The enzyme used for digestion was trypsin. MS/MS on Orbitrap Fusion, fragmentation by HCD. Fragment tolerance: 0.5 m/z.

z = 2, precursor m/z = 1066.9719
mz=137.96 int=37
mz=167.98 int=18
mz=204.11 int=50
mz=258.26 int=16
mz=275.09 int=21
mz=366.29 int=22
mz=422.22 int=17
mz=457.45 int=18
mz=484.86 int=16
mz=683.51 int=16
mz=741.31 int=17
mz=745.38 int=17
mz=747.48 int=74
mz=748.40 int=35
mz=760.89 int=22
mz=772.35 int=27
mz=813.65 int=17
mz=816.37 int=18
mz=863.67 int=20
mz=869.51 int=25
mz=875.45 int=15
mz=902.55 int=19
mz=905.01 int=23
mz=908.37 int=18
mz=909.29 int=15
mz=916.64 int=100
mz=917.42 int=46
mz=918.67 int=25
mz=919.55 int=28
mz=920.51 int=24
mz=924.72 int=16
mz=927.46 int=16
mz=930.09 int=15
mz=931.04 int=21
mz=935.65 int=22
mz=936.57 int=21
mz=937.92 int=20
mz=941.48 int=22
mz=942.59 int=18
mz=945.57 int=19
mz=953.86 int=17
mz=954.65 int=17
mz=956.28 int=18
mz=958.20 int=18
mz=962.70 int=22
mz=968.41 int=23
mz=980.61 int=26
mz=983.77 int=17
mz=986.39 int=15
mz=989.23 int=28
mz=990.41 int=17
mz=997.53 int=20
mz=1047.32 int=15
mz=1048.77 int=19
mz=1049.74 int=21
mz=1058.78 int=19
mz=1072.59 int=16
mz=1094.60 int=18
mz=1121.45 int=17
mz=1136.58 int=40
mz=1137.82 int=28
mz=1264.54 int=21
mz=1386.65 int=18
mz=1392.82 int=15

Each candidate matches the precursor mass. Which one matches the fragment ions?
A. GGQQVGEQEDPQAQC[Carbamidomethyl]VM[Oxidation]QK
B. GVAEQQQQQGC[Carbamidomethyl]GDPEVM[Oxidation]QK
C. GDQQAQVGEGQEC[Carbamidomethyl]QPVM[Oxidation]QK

Which one? B, GVAEQQQQQGC[Carbamidomethyl]GDPEVM[Oxidation]QK.

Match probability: 99%
Peak identities: 258.26: y2-NH3, 422.22: y3, 741.31: b7, 747.48: y6, 748.40: y6+i, 760.89: y13²⁺, 869.51: b8, 919.55: y8, 989.23: y17²⁺, 997.53: b9, 1136.58: y10, 1264.54: y11, 1386.65: b13, 1392.82: y12